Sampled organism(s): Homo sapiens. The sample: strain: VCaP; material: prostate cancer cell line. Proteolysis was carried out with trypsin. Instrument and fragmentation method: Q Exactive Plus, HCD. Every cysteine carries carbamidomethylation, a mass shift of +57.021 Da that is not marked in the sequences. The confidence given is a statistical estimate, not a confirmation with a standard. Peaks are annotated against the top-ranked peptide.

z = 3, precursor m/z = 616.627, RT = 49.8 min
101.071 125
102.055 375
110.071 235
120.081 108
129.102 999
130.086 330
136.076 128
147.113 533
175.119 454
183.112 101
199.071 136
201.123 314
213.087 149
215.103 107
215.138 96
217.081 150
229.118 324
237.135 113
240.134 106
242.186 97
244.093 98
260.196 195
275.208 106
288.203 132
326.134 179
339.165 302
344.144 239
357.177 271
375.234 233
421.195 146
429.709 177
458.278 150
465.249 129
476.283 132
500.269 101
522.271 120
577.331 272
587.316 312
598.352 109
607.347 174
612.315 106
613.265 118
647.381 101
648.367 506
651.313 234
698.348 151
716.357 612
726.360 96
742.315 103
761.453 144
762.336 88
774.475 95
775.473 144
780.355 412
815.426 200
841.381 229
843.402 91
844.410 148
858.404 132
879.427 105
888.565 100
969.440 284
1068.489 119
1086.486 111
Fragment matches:
- 175.119: y1 +R
- 288.203: y2 +I
- 375.234: y3 +S
- 522.271: y4 +M[Oxidation]
- 651.313: y5 +E
- 780.355: y6 +E
- 879.427: y7 +V
- 229.118: b2 +VE
- 465.249: b4 +VH
- 612.315: b5 +F
- 726.360: b6 +N
- 841.381: b7 +D
- 421.195: b7++
- 969.440: b8 +Q
- 587.316: y5-CH4SO
- 716.357: y6-CH4SO
- 762.336: y6-H2O
- 815.426: y7-CH4SO
- 201.123: a2
- 339.165: int. QVE-H2O
- 357.177: int. QVE
- 101.071: immonium Q
- 102.055: immonium E
- 110.071: immonium H
- 120.081: immonium F
Interpretation: VEVHFNDQVEEM[Oxidation]SIR
Certainty: confident
PTMs: oxidation on M12 | Molecular formula: C78H122N22O28S | Calculated mass: 1846.8520 Da | Explained intensity: 46% | Bonds covered: 12 of 14 | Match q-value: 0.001 | Taxon: Homo sapiens | Precursor neutral mass: 1846.859 Da
Probable co-eluting peptide: EKLTADPDSEIATTSLR [z=3] - y4 476.283, y5 577.331, y6 648.367, y7 761.453